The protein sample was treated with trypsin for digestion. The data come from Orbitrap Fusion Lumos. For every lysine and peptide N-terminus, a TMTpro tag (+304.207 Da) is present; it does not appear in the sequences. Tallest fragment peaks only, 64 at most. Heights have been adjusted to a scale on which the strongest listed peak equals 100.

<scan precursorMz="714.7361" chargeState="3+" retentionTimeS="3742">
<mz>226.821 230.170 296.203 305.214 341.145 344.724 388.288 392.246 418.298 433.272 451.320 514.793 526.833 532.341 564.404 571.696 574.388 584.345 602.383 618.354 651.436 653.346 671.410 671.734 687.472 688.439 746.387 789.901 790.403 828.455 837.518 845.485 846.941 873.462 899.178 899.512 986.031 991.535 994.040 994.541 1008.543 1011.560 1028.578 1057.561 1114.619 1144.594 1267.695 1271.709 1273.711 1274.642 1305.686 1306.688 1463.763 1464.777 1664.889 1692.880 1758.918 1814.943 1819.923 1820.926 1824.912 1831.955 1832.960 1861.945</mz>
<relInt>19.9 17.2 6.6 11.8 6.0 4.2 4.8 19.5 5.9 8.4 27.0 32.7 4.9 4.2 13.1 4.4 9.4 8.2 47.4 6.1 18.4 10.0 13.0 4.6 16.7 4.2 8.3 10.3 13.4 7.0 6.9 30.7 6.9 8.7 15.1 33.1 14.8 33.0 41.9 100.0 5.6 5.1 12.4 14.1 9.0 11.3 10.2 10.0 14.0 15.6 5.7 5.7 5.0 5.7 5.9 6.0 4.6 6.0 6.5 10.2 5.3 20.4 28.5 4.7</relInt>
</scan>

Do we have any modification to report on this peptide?
No reportable modification.

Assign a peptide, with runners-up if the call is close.
QVRPGADYNWSLK (very strong)

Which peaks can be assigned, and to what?
whole tag = 305.214, internal-PGAD = 341.145, b3++ = 344.724, b1 = 433.272, y1 = 451.320, b7++ = 514.793, b2 = 532.341, y2 = 564.404, y3 = 651.436, b9++ = 653.346, b3-NH3 = 671.410, b3 = 688.439, b10++ = 746.387, b11++ = 789.901, b11++ isotope = 790.403, y4 = 837.518, b7-NH3 = 1011.560, b7 = 1028.578, y6 = 1114.619, b9 = 1305.686, b9 isotope = 1306.688

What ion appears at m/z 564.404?
At m/z 564.404 the ion is y2, which denotes the last 2 residues (LK), charge 1+.

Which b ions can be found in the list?
b1, b2, b3, b7, b9, b10 and b11.

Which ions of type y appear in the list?
y1, y2, y3, y4 and y6.